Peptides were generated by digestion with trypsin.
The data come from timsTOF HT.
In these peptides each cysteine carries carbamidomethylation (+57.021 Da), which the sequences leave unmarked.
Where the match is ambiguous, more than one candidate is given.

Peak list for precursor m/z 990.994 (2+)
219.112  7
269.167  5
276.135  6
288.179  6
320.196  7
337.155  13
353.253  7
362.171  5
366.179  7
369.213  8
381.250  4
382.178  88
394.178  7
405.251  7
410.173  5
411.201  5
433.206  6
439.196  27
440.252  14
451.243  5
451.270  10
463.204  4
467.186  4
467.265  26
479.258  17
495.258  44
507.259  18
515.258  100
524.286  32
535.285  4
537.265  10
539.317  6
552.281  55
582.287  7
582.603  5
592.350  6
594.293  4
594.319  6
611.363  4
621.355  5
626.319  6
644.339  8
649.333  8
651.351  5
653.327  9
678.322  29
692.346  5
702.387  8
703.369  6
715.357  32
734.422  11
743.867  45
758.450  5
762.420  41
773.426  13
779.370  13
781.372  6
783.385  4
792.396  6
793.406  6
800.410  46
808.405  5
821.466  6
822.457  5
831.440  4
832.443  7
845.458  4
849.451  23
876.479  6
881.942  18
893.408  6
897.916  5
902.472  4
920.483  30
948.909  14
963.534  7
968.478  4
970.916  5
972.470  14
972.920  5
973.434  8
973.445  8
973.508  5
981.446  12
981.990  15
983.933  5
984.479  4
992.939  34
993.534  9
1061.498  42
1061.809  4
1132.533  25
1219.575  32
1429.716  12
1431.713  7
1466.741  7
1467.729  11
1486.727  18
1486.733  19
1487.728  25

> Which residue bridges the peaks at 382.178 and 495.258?
A gap of 113.080 fits leucine or isoleucine (L/I), residue mass 113.084.

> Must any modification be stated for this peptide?
No modifications to list.

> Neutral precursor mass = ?
1979.973 Da, i.e. (m/z − 1.00728) × 2.

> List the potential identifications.
FAYIGPISAAPNTYPNER
Reliability: 99%

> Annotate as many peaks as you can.
219.112 is b2, 362.171 is internal-TYP, 369.213 is internal-PISA, 381.250 is internal-IGPI, 382.178 is b3, 440.252 is internal-PISAA, 467.265 is a4, 495.258 is b4, 515.258 is y4, 524.286 is a5, 552.281 is b5, 649.333 is b6, 678.322 is y5, 715.357 is y13^2+, 734.422 is a7, 743.867 is y14^2+, 762.420 is b7, 779.370 is y6, 800.410 is y15^2+, 831.440 is b8-H2O, 849.451 is b8, 881.942 is y16^2+, 893.408 is y7, 902.472 is b9-H2O, 920.483 is b9, 973.434 is y8-NH3, 973.508 is b10-H2O, 981.990 is prec-H2O^2+, 1061.498 is y9, 1132.533 is y10, 1219.575 is y11, 1429.716 is y13, 1466.741 is b14, 1486.727 is y14, 1487.728 is y14 isotope

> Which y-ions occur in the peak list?
y4, y5, y6, y7, y9, y10, y11, y13, y14, y15 and y16.

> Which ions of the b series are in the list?
b2, b3, b4, b5, b6, b7, b8, b9 and b14.

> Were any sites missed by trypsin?
None.

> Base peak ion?
The ion y4 accounts for m/z 515.258: the last 4 residues (PNER), charge 1+.